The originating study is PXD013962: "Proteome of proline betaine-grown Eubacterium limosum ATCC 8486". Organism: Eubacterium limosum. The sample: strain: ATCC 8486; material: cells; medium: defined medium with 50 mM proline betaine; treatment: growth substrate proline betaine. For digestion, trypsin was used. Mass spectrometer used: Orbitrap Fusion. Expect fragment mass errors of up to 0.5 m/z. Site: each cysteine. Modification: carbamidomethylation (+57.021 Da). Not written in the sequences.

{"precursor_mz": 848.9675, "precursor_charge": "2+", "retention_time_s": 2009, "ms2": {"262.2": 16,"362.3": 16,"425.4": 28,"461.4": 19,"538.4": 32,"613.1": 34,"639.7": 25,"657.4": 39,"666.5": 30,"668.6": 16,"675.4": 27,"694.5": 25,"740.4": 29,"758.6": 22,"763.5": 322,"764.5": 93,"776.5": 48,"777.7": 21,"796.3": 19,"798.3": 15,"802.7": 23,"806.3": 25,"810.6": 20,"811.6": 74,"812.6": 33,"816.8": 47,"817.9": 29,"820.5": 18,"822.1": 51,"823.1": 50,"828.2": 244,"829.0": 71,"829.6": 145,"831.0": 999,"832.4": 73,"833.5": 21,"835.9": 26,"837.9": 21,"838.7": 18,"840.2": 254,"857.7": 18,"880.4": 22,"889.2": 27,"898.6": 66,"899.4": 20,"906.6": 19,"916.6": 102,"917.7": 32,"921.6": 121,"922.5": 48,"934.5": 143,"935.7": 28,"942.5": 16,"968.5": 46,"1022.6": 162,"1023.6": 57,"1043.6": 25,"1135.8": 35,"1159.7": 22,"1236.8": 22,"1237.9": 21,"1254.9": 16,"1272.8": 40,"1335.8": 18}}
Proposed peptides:
1) TFLVTLTASPGAIYSR (0.99)
Calculated mass: 1695.9196 Da
Mass error: +0.5 ppm
Bond coverage: 9 of 15
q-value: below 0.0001
Protein: Shikimate kinase (aroK, A0ABT5UU69)
Residues: 101-116
Protein's organism: Eubacterium limosum
Observed mass: 1695.920 Da
Residues the ladder does not order: T1-L3, A8-S9, G11-A12, Y14-R16
Ions assigned:
362.3,b3
425.4,y3
461.4,b4
538.4,y4
657.4,b6-H2O
666.5,y6
675.4,b6
758.6,b7-H2O
763.5,y7
764.5,y7 isotope
776.5,b7
777.7,b7 isotope
829.6,b8-H2O
840.2,precursor-H2O 2+
916.6,b9-H2O
917.7,b9-H2O isotope
921.6,y9
922.5,y9 isotope
934.5,b9
935.7,b9 isotope
1022.6,y10
1023.6,y10 isotope
1135.8,y11
1159.7,b12
1236.8,y12
1237.9,y12 isotope
1272.8,b13